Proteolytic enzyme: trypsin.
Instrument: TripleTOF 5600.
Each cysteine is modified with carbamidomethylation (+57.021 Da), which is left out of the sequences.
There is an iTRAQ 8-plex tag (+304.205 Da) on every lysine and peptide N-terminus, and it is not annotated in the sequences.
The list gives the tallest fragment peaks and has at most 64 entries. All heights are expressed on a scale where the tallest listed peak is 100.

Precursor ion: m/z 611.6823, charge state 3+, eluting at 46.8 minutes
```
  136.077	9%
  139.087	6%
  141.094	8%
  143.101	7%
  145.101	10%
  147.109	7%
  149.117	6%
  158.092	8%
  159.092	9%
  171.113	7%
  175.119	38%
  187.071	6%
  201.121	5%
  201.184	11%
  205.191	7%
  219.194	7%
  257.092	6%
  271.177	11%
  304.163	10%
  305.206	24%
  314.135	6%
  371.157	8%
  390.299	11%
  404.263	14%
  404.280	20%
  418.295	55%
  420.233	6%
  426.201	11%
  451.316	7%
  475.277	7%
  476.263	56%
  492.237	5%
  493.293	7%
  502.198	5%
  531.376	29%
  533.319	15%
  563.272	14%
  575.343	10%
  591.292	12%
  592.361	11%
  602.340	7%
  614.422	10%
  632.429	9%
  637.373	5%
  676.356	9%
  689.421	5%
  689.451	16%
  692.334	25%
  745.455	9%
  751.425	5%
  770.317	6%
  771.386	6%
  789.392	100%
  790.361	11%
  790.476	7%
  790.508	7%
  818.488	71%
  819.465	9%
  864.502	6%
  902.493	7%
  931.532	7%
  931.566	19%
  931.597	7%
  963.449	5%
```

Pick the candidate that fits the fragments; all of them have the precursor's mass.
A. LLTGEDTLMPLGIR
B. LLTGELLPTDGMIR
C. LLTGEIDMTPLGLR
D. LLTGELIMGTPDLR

The peptide is LLTGELLPTDGMIR (B). For the b and y ions, the match counts are 6 for A, 12 for B, 8 for C and 9 for D.

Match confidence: near certain, 99%
Assigned peaks:
158.092	y1-NH3
175.119	y1
187.071	int GE
271.177	y2-NH3
314.135	int PTD
371.157	int PTDG
390.299	a1
418.295	b1
476.263	y4
502.198	int PTDGM
531.376	b2
591.292	y5
614.422	b3-H2O
632.429	b3
689.451	b4
692.334	y6
771.386	y7-H2O
789.392	y7
818.488	b5
902.493	y8
931.566	b6